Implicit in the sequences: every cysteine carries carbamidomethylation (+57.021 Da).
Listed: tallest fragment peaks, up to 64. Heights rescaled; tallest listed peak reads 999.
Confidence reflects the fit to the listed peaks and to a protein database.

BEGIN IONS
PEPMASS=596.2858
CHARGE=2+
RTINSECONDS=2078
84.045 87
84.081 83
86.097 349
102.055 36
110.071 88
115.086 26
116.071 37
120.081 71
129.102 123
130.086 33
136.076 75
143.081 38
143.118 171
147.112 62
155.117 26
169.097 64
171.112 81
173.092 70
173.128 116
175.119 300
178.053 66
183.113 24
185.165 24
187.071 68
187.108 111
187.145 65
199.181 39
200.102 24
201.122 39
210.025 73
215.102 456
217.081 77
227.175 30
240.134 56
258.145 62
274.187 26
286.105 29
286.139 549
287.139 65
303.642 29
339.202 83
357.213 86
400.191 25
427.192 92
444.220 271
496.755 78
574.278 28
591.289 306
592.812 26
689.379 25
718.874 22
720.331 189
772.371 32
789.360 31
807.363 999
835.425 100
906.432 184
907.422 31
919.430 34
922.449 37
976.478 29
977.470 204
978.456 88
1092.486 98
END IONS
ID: VDAVSEFPGDR
Match confidence: very strong
Modified residues: none
Calculated mass: 1190.5568 Da
Share of listed intensity explained: 64%
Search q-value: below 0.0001
Peak labels:
imm. E-H2O 84.05
imm. E 102.06
imm. F 120.08
int AV-CO 143.12
int AV 171.11
y1 175.12
int DA 187.07
a2 187.11
b2 215.10
int SE 217.08
a3 258.15
b3 286.14
y5-H2O²⁺ 287.14
y4-NH3 427.19
y4 444.22
y5 591.29
y6 720.33
y7 807.36
y8 906.43
y9 977.47
y10 1092.49

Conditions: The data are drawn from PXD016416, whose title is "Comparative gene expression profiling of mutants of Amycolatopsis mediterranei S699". The biological source of the sample is Amycolatopsis mediterranei S699. Recorded for this sample: material: cells. The sample was digested using trypsin. Acquisition instrument: Q Exactive.